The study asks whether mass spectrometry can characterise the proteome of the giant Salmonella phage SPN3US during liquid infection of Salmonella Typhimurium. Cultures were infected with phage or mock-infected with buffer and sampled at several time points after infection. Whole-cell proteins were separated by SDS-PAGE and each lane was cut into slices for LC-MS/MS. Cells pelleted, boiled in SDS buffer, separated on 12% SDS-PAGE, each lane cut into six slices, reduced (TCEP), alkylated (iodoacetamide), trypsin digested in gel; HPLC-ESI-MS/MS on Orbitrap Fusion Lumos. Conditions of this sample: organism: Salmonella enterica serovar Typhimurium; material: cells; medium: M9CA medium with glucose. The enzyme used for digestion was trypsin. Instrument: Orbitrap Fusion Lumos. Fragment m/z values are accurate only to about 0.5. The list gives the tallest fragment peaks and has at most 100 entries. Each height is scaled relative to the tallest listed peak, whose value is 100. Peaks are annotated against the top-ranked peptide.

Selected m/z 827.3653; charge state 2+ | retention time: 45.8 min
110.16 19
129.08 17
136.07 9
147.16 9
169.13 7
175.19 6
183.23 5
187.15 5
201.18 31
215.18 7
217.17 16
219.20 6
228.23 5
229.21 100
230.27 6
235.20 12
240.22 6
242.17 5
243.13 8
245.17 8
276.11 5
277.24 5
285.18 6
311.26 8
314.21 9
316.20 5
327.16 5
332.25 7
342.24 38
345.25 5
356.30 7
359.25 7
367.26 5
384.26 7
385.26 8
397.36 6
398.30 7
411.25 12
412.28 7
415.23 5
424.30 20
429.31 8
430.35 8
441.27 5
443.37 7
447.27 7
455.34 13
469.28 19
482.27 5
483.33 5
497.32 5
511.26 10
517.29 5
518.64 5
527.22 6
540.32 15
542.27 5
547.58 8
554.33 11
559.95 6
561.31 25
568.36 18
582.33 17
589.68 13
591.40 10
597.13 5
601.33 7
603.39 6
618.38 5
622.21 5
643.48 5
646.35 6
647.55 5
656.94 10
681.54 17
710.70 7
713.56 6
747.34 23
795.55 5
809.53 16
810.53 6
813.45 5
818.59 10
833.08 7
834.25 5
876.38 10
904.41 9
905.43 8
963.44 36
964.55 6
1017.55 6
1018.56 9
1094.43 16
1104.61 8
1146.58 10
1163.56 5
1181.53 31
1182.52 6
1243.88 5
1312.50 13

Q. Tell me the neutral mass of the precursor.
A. It is 1652.716 Da, since (m/z − 1.00728) × 2 gives that value.

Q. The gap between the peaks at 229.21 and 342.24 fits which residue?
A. The difference is 113.03, which corresponds to leucine or isoleucine (L/I), residue mass 113.08.

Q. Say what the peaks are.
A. {"b2": 229.21, "b3": 342.24, "y9": 963.44, "y11": 1181.53, "a2": 201.18, "y5": 561.31, "y7": 747.34, "y4": 424.30, "immonium H": 110.16, "y11-H2O++": 582.33, "y1-H2O": 129.08, "y10": 1094.43, "y12": 1312.50, "b4-H2O": 455.34, "y12++": 656.94, "y8": 876.38, "precursor-H2O++": 818.59, "y11++": 591.40, "y1": 147.16, "immonium Y": 136.07, "a3": 314.21, "y11 isotope": 1182.52, "y3": 367.26, "y9++": 482.27, "b5-H2O": 542.27, "y11-H2O": 1163.56}

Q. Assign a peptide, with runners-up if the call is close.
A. VEIMSMSEGEHGGYK
Reliability: 0.99